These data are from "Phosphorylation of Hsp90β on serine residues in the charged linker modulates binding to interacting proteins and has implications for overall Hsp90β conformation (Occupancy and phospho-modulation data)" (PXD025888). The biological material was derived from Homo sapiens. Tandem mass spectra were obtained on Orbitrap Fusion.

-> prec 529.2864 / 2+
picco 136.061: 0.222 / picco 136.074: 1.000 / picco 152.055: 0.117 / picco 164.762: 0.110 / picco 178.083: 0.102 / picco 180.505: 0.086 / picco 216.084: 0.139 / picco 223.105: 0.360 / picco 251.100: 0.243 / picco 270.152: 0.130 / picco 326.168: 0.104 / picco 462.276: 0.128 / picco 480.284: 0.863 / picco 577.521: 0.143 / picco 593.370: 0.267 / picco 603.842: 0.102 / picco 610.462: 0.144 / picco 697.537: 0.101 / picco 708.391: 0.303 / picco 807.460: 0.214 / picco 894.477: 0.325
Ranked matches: {"YSVDIPLDK[+8.0142]": "near certain, 99%"}
Formula: C42[13C]6H76N8[15N]2O16
Precursor mass error: -0.0 ppm
Backbone bonds with an ion: 6 of 8
Protein's organism: Homo sapiens
Precursor neutral mass: 1056.558 Da
Order not fixed by the main ion series: P6-L7, D8-K9
Marked peaks:
imm(Y) 136.074
y4 480.284
a2 223.105
y8 894.477
y6 708.391
y5 593.370
b2 251.100
y7 807.460
y2 270.152
y4-H2O 462.276
int(DIP) 326.168